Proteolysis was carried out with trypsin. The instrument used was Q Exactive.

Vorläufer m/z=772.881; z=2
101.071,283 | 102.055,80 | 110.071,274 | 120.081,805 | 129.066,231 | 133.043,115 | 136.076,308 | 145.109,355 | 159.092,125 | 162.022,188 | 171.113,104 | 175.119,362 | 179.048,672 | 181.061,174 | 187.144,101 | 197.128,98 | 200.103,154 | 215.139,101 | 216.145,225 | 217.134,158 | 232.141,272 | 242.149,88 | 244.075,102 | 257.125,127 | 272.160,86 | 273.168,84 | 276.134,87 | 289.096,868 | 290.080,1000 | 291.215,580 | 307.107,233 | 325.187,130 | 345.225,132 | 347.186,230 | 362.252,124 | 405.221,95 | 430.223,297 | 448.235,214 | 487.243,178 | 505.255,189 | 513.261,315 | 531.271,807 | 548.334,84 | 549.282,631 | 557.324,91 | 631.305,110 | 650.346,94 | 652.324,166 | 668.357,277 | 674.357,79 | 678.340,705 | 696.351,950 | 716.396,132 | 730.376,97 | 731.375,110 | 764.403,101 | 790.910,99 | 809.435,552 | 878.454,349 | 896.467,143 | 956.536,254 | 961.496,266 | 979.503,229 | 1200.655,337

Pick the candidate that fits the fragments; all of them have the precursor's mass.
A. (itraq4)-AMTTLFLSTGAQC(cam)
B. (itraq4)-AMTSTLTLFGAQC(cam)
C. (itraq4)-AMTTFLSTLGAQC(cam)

It's C: (itraq4)-AMTTFLSTLGAQC(cam).

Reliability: very strong
Ions assigned:
- 290.08: y2-NH3
- 696.35: b5
- 289.10: y2-H2O
- 531.27: b4-H2O
- 120.08: immonium F
- 678.34: b5-H2O
- 179.05: y1
- 549.28: b4
- 809.44: b6
- 145.11: whole tag
- 878.45: b7-H2O
- 430.22: b3-H2O
- 101.07: immonium Q
- 668.36: a5
- 307.11: y2
- 129.07: internal-GA
- 347.19: b2
- 979.50: b8-H2O
- 216.15: b1
- 448.24: b3
- 200.10: internal-AQ
- 896.47: b7
- 257.13: internal-GAQ
- 133.04: immonium C(cam)
- 171.11: internal-LG
- 187.14: internal-TL-CO
- 215.14: internal-TL
- 197.13: internal-TL-H2O
- 242.15: internal-LGA
- 272.16: internal-TLG